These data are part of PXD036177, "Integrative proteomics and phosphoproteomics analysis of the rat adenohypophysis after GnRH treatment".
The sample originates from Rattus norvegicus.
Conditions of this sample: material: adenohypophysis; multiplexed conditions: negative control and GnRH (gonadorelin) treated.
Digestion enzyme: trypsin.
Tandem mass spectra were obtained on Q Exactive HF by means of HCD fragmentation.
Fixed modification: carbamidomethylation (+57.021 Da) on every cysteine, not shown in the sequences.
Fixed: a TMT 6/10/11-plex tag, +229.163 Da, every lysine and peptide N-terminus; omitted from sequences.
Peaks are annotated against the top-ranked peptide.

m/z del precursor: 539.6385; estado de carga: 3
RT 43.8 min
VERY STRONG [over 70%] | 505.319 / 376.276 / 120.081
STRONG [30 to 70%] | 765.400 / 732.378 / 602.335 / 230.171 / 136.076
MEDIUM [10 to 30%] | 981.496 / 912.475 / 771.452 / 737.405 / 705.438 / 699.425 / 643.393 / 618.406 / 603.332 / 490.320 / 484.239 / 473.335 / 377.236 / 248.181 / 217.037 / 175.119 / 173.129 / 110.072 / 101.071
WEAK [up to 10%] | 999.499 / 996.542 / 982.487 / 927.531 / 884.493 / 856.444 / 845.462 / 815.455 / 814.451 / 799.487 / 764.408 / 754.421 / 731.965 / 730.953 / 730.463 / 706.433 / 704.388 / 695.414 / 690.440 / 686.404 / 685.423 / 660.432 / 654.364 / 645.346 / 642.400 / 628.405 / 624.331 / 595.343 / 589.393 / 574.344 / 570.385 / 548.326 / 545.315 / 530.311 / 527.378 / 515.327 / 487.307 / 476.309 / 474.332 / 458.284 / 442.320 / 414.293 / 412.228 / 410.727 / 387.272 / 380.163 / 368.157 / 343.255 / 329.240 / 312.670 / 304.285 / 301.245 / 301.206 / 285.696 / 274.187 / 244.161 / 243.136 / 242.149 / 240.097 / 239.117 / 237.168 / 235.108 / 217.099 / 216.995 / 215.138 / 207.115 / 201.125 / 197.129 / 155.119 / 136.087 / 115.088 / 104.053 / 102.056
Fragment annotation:
* 376.28 = y1 +K
* 505.32 = y2 +E
* 618.41 = y3 +L
* 705.44 = y4 +S
* 329.24 = b1 +V
* 458.28 = b2 +E
* 545.32 = b3 +S
* 602.34 = b4 +G
* 765.40 = b5 +Y
* 912.48 = b6 +F
* 999.50 = b7 +S
* 487.31 = y2-H2O
* 244.16 = y2-H2O++
* 981.50 = b7-H2O
* 301.25 = a1
* 574.34 = a4
* 737.41 = a5
* 173.13 = SL-CO internal
* 201.13 = SL internal
* 207.12 = FS-CO internal
* 215.14 = LE-CO internal
* 217.10 = FS-H2O internal
* 235.11 = FS internal
* 243.14 = LE internal
* 102.06 = imm E
* 120.08 = imm F
* 136.08 = imm Y
* 230.17 = intact tag
Putative IDs:
  VESGYFSLEK (99%)
PTMs: only the fixed ones; Molecular formula: C69[13C]8H119N13[15N]2O22; Theoretical neutral mass: 1615.8863 Da; Mass error: +4.5 ppm; Cleavages seen: 9 of 9; Source protein: Myosin phosphatase Rho-interacting protein (Mprip, Q9ERE6); Position in protein: 269-278; Measured neutral mass: 1615.894 Da